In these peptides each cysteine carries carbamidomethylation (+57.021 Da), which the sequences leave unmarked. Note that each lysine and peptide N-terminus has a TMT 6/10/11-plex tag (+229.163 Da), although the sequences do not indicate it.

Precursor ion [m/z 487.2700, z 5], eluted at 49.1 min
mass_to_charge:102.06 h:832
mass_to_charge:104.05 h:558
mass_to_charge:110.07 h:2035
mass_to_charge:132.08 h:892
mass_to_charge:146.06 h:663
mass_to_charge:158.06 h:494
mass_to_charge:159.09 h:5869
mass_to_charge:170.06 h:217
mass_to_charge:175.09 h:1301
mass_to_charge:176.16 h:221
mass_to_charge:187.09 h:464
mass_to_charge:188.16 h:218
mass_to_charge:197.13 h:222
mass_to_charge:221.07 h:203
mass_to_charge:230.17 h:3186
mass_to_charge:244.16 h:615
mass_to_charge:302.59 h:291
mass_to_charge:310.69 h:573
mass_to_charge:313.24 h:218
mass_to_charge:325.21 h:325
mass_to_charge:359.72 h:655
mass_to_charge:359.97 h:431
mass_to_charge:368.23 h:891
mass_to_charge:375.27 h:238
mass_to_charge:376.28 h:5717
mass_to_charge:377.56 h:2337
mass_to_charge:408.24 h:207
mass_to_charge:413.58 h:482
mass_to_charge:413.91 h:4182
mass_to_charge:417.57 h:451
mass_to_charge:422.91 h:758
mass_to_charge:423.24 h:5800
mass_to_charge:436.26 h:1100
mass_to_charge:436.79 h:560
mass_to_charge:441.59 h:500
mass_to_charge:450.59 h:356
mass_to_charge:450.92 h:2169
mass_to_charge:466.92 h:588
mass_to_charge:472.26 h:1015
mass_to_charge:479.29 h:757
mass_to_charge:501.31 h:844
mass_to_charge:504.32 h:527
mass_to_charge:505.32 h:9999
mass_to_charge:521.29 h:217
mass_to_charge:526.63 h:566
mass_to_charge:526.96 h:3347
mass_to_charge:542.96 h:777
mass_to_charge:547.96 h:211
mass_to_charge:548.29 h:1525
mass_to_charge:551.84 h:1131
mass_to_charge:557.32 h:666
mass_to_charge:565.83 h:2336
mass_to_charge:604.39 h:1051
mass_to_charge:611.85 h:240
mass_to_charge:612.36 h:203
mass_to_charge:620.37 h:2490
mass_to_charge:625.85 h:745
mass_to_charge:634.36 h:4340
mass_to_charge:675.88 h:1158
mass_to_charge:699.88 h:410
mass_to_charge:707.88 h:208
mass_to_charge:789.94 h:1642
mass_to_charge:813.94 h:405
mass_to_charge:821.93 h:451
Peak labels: 376.28 = y1; 505.32 = y2; 604.39 = y3; 436.79 = b3^2; 501.31 = b4^2; 565.83 = b5^2; 377.56 = b5^3; 634.36 = b6^2; 423.24 = b6^3; 707.88 = b7^2; 472.26 = b7^3; 821.93 = b9^2; 548.29 = b9^3; 244.16 = y2-H2O^2; 557.32 = b5-NH3^2; 625.85 = b6-NH3^2; 102.06 = imm E; 104.05 = imm M; 110.07 = imm H; 159.09 = imm W; 230.17 = cleaved tag
Rank 1: RKEEEHM(ox)IDWVEK, very high
Mods: oxidation on M7
Calculated monoisotopic mass: 2431.3138 Da
Intensity explained: 60%
Protein: ATP synthase peripheral stalk subunit b, mitochondrial (Atp5pb, Q9CQQ7)
Residues: 209-221
Measured neutral mass: 2431.314 Da

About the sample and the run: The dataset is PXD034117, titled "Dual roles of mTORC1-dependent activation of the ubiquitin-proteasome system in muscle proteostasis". The sample was prepared from Mus musculus. Proteolytic enzyme: trypsin. Acquired on Q Exactive HF.